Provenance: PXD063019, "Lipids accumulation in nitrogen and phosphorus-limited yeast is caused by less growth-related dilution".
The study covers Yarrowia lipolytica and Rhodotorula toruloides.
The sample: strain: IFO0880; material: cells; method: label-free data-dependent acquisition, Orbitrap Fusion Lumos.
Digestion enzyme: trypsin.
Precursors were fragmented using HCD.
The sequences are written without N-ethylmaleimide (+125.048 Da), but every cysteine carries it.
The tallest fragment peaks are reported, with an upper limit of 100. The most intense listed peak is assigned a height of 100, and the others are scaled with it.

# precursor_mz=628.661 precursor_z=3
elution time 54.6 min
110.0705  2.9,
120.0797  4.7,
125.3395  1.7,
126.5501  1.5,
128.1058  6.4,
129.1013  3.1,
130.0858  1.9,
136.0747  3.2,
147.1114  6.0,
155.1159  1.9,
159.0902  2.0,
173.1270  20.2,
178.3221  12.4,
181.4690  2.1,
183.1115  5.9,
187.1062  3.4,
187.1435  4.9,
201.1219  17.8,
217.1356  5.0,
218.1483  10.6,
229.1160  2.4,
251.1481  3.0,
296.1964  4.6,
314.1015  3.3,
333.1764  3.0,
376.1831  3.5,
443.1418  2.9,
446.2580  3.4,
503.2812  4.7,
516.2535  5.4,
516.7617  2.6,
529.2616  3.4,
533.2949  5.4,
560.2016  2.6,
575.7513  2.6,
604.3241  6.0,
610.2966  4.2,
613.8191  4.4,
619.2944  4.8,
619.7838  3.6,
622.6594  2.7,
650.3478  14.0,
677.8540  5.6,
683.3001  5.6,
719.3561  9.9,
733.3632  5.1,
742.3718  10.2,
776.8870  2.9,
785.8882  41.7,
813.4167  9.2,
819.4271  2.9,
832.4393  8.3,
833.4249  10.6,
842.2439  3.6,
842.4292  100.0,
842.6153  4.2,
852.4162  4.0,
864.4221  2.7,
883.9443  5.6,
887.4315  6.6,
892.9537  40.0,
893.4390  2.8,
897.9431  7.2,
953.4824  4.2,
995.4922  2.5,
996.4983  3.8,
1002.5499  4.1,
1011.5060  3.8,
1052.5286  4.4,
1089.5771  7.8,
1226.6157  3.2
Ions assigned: y1 147.1114 | y2 218.1483 | y3 333.1764 | y4 446.2580 | y5 533.2949 | y6 604.3241 | y7 719.3561 | y8 832.4393 | y10 1002.5499 | y11 1089.5771 | y12 1226.6157 | y12(2+) 613.8191 | y14(2+) 677.8540 | y15(2+) 742.3718 | y16(2+) 785.8882 | y17(2+) 842.4292 | y18(2+) 892.9537 | b2 201.1219 | b10 953.4824 | b11 1052.5286 | y1-H2O 129.1013 | y1-NH3 130.0858 | y15-H2O(2+) 733.3632 | y16-H2O(2+) 776.8870 | y17-H2O(2+) 833.4249 | y18-H2O(2+) 883.9443 | b2-H2O 183.1115 | b3-H2O 296.1964 | b9-H2O 864.4221 | a2 173.1270 | prec-H2O(3+) 622.6594 | int. LD 229.1160 | imm(H) 110.0705
Proposed peptide: VTLSEGAHSAVLDASLDAK [99%]
Modified residues: none
Chemical formula: C80H134N22O30
Theoretical neutral mass: 1882.9636 Da
Bonds covered: 17 of 18
Measured neutral mass: 1882.961 Da